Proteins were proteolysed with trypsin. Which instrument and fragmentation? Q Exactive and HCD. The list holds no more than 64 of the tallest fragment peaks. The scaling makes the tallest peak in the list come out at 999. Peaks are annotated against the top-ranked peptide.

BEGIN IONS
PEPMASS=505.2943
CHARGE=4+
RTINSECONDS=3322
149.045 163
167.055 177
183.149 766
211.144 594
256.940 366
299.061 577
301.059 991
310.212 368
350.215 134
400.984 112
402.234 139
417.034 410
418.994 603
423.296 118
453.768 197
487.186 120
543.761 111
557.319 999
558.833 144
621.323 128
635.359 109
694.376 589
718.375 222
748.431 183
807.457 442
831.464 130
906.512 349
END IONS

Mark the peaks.
y4 (557.319), y5 (694.376), y6 (807.457), y7++ (453.768), y9++ (558.833), b5 (621.323), b6 (718.375), b7 (831.464), internal PIV (310.212), internal VIH (350.215), internal PIVI (423.296)

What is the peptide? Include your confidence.
YSIKEPIAPIVIHPVWR
Confidence: almost certain
Not ruled out: -

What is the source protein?
Suppressor of yeast profilin deletion (SYP1, P25623), residues 701 to 717.

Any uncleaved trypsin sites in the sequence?
missed=1; after K4.